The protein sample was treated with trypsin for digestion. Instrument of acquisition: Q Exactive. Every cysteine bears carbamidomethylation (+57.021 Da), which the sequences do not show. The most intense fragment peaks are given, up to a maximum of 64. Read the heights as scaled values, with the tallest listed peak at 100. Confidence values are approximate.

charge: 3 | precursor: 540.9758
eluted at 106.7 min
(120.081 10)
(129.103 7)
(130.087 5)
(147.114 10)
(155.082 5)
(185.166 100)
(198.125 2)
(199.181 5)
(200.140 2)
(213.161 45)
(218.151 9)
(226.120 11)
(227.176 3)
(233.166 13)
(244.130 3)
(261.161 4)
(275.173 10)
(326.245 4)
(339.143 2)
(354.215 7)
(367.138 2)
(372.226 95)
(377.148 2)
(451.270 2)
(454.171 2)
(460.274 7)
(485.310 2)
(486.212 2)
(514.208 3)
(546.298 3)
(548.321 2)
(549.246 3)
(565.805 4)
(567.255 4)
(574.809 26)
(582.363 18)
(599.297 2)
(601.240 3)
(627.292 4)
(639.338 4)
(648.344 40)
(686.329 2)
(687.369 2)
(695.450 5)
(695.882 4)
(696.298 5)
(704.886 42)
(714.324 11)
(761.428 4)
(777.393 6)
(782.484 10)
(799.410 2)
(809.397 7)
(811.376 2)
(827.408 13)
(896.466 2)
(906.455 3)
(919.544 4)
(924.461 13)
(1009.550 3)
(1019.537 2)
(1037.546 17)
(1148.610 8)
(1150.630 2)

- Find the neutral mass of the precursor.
  1619.906 Da. Working: subtract the proton mass 1.00728 from the m/z, then multiply by 3.

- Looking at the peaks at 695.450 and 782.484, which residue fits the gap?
  The difference is 87.034, which corresponds to serine (S), residue mass 87.032.

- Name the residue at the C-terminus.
  Lysine (K)

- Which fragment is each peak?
  147.11 (y1) | 218.15 (y2) | 275.17 (y3) | 372.23 (y4) | 485.31 (y5) | 582.36 (y6) | 695.45 (y7) | 782.48 (y8) | 919.54 (y9) | 460.27 (y9^2+) | 546.30 (y11^2+) | 1148.61 (y12) | 574.81 (y12^2+) | 648.34 (y13^2+) | 704.89 (y14^2+) | 761.43 (y15^2+) | 213.16 (b2) | 326.25 (b3) | 129.10 (y1-18) | 130.09 (y1-17) | 200.14 (y2-18) | 354.22 (y4-18) | 451.27 (y9-18^2+) | 565.81 (y12-18^2+) | 639.34 (y13-18^2+) | 695.88 (y14-18^2+) | 185.17 (a2) | 155.08 (int PG) | 199.18 (int IL-28) | 226.12 (int PGA) | 227.18 (int IL) | 233.17 (int LF-28) | 261.16 (int LF) | 367.14 (int GGDH) | 377.15 (int FGGD) | 120.08 (F immonium)

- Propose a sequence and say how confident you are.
  VILFGGDHSLPIPGAK 99%

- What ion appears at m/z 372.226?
  The peak at m/z 372.226 is y4: the last 4 residues (PGAK), charge 1+.

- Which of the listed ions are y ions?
  y1, y2, y3, y4, y5, y6, y7, y8, y9, y11, y12, y13, y14 and y15.

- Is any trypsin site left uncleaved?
  No site was missed.

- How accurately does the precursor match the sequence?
  Referenced to the computed m/z of 540.9751, the error is +1.3 ppm.